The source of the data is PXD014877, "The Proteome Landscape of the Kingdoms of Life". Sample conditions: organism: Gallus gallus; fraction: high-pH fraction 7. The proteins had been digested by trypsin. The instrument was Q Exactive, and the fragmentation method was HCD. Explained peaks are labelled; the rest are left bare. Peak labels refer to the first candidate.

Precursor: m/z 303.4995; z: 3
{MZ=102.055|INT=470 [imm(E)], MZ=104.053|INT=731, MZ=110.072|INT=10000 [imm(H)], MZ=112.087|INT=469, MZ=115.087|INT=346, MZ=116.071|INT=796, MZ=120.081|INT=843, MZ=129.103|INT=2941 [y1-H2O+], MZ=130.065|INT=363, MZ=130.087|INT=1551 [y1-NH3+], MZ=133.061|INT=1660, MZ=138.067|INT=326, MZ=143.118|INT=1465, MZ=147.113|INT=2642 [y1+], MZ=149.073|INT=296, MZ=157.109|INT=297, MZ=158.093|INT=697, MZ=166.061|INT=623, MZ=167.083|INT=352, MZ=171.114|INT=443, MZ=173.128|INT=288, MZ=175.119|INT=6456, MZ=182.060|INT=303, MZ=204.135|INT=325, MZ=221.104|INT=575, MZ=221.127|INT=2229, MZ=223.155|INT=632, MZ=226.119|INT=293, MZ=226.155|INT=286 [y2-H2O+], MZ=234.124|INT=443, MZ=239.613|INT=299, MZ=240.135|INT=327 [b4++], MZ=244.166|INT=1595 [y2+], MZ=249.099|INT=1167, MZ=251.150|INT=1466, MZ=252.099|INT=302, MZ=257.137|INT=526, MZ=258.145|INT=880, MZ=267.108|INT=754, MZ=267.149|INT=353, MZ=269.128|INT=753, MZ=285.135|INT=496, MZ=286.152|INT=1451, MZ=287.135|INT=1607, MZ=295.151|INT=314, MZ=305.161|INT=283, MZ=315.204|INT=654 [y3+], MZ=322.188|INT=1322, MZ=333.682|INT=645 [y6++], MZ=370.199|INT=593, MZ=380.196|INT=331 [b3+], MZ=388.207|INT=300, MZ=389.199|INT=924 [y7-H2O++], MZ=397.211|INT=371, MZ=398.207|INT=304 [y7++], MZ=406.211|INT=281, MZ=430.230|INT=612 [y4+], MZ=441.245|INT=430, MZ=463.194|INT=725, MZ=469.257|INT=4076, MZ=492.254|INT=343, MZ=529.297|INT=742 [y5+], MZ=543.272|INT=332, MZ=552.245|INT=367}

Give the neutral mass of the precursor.
907.477 Da, the result of (m/z minus 1.00728) times 3.

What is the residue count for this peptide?
The peptide is 8 residues long.

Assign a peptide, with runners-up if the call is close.
LEHVDAPK
P(correct): 0.99

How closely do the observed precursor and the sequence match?
Calc. m/z 303.4994, error +0.4 ppm.